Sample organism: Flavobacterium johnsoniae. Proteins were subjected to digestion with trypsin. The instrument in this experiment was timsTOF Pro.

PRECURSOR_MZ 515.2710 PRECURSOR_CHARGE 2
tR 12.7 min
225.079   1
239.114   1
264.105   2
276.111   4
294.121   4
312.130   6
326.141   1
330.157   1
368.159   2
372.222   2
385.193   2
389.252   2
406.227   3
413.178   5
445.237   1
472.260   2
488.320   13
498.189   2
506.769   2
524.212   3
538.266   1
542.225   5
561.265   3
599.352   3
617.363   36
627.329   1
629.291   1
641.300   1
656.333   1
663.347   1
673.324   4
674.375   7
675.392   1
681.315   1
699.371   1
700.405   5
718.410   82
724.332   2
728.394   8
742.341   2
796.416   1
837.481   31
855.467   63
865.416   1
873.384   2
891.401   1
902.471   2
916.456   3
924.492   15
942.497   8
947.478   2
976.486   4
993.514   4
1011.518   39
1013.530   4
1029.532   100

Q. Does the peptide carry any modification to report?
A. Nope.

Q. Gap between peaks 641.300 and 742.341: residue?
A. A gap of 101.041 fits threonine (T), residue mass 101.048.

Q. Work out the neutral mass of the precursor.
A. Computed: 1028.527 Da. Method: (m/z − 1.00728) × 2.

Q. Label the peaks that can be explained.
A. 239.114 = int. HT, 294.121 = b3-18, 312.130 = b3, 368.159 = int. HTE, 372.222 = y3-17, 389.252 = y3, 413.178 = b4, 488.320 = y4, 524.212 = b5-18, 542.225 = b5, 599.352 = y5-18, 617.363 = y5, 641.300 = b6, 700.405 = y6-18, 718.410 = y6, 724.332 = b7-18, 742.341 = b7, 855.467 = y7, 924.492 = y8-18, 942.497 = y8, 1029.532 = precursor

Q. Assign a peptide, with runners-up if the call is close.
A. SSHTEVTLR
Confidence: confident, 99%

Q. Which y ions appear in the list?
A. y3, y4, y5, y6, y7 and y8.

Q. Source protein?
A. UDP-N-acetylmuramyl pentapeptide phosphotransferase/UDP-N-acetylglucosamine-1-phosphate transferase (Fjoh_0336, A5FN51), residues 34 to 42.